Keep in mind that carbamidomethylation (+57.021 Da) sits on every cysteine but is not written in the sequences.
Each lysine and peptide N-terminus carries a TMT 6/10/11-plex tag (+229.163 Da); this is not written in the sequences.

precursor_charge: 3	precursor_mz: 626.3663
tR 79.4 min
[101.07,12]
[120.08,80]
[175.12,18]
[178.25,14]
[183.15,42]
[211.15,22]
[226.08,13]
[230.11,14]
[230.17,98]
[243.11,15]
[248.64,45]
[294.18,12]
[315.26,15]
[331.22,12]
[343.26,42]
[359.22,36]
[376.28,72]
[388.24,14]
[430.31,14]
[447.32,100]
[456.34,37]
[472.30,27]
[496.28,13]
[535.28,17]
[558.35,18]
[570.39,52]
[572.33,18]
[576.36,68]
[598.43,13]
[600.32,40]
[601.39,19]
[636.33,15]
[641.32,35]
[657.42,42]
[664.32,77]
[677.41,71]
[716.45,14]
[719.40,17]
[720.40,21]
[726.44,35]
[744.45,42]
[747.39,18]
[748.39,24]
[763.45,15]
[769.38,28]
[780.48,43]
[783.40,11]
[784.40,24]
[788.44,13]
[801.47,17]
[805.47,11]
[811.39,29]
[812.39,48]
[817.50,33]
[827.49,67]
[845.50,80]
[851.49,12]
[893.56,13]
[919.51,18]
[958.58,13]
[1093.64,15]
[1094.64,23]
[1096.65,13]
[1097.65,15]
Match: ILNSSTINQTEAK (firm)
Bonds covered: 12 of 12; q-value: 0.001; From protein: Methyl-accepting chemotaxis sensory transducer (Dhaf_1122, B8FZV8); Taxon: Desulfitobacterium hafniense; Measured neutral mass: 1876.077 Da
Peak labels: 101.07 is imm(Q); 230.11 is int(QT); 230.17 is whole tag; 243.11 is int(NQ); 315.26 is a1; 343.26 is b1; 376.28 is y1; 447.32 is y2; 456.34 is b2; 558.35 is y3-H2O; 570.39 is b3; 576.36 is y3; 657.42 is b4; 677.41 is y4; 716.45 is a5; 726.44 is b5-H2O; 744.45 is b5; 788.44 is y5-NH3; 805.47 is y5; 817.50 is a6; 827.49 is b6-H2O; 845.50 is b6; 919.51 is y6; 958.58 is b7

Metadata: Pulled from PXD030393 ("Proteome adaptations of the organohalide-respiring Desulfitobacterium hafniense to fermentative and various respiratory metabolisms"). In terms of species, the sample is from Desulfitobacterium hafniense DCB-2. Sample details: strain: DCB-2; material: cells; extract: OFF-Gel peptide fraction; fraction: 07. Enzyme: trypsin. The peptide ions were fragmented by HCD; the mass spectrometer was Orbitrap Fusion Lumos.